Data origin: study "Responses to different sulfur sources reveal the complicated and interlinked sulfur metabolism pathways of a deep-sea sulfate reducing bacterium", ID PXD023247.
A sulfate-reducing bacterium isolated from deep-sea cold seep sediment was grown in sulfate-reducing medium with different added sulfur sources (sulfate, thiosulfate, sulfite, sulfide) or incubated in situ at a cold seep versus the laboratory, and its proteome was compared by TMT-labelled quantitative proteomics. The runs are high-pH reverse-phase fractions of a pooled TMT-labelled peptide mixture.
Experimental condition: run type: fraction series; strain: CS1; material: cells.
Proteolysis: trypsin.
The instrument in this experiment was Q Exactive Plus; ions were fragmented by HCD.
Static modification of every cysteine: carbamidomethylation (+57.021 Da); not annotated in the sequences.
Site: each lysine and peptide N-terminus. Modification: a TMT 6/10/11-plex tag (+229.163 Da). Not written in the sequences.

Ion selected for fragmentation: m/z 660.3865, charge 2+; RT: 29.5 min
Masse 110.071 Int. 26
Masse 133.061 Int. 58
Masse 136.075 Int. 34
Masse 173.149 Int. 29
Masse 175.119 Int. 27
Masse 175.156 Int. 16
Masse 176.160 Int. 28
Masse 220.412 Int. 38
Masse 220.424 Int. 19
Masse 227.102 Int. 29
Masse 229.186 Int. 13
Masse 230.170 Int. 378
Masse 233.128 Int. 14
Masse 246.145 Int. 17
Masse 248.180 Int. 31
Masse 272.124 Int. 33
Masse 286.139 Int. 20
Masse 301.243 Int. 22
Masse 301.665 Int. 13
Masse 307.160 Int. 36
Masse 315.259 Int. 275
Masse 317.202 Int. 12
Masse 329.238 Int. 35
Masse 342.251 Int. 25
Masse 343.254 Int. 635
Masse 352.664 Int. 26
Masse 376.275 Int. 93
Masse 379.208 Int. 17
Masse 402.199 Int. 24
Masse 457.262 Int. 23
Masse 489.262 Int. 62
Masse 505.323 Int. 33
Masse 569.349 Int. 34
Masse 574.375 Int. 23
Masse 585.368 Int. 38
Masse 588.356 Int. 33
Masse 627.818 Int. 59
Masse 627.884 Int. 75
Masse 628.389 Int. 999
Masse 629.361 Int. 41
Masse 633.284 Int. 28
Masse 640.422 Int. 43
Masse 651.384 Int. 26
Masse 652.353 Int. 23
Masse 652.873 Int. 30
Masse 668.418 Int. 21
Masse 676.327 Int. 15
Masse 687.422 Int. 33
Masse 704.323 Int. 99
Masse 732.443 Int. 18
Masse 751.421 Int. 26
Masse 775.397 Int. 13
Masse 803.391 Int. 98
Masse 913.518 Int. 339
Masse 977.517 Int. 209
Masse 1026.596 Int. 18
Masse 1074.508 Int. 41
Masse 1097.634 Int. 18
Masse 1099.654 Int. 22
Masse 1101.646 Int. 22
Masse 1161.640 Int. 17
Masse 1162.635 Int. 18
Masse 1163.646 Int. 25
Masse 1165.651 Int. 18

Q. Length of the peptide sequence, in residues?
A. A total of 7 residues.

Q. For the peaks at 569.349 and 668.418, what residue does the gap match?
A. The match is valine (V): gap 99.069, residue mass 99.068.

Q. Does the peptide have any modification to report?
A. Yes. The peptide carries the following: oxidation on M5.

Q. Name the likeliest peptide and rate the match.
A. IPEVM[Oxidation]EK [secure, 98%]

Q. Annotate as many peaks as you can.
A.
- y1, 376.275
- y2, 505.323
- y3, 652.353
- y4, 751.421
- y6, 977.517
- y6²⁺, 489.262
- b1, 343.254
- b3, 569.349
- b4, 668.418
- y3-CH4SO, 588.356
- y4-CH4SO, 687.422
- y6-CH4SO, 913.518
- y6-CH4SO²⁺, 457.262
- a1, 315.259
- a4, 640.422
- precursor-CH4SO²⁺, 628.389
- precursor-H2O²⁺, 651.384
- cleaved tag, 230.170

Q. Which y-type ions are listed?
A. y1, y2, y3, y4 and y6.

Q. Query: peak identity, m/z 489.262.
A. At m/z 489.262 the ion is y6²⁺, which denotes the last 6 residues (PEVMEK), charge 2+.

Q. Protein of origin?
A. L-seryl-tRNA(Sec) selenium transferase (selA, A0ABX6NFL0), residues 187 to 193.

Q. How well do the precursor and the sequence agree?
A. Since the calculated m/z is 660.3859, the error works out to +0.9 ppm.